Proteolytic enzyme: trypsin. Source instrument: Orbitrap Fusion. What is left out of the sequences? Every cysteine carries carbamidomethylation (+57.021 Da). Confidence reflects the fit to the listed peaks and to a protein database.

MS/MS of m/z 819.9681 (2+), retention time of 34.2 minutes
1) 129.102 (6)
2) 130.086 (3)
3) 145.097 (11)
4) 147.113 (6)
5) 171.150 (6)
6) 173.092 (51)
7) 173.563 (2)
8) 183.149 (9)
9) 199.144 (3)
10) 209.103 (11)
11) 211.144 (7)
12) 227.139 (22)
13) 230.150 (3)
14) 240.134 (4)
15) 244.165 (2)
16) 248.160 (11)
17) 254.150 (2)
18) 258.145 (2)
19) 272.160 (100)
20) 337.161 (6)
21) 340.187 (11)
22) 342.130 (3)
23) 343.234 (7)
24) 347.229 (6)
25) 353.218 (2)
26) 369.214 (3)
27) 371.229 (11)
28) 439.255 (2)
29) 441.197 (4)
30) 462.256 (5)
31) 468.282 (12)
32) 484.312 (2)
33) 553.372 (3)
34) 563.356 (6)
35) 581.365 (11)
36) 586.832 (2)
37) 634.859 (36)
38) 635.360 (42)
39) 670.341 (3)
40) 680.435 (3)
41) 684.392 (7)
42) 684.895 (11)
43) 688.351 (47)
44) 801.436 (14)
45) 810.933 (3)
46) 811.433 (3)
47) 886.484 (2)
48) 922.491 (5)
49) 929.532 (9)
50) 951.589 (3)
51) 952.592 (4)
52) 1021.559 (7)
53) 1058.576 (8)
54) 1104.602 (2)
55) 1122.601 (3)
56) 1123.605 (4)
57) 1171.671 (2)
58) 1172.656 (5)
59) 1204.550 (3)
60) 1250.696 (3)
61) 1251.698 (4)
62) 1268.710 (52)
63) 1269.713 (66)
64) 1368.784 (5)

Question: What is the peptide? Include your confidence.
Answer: TAVVPLEKLPEDVTK, 0.99

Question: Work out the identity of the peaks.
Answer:
147.11  y1
248.16  y2
347.23  y3
462.26  y4
688.35  y6
801.44  y7
929.53  y8
1058.58  y9
1268.71  y11
634.86  y11++
684.39  y12++
173.09  b2
272.16  b3
371.23  b4
468.28  b5
581.37  b6
951.59  b9
129.10  y1-H2O
130.09  y1-NH3
230.15  y2-H2O
670.34  y6-H2O
1250.70  y11-H2O
254.15  b3-H2O
353.22  b4-H2O
563.36  b6-H2O
145.10  a2
244.17  a3
343.23  a4
553.37  a6
171.15  internal VV-CO
183.15  internal PL-CO
199.14  internal VV
211.14  internal PL
240.13  internal EK-H2O
258.15  internal EK
340.19  internal PLE
342.13  internal PED
439.26  internal VPLE
441.20  internal PEDV
484.31  internal LEKL
635.36  y11++ M+1
684.90  y12++ M+1
1251.70  y11-H2O M+1
1269.71  y11 M+1

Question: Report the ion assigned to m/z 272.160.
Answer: m/z 272.160 is identified as b3, representing the first 3 residues (TAV), charge 1+.

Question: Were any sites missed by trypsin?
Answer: The sequence shows 1: after K8.

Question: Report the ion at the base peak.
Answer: m/z 272.160 = b3; the first 3 residues (TAV), charge 1+.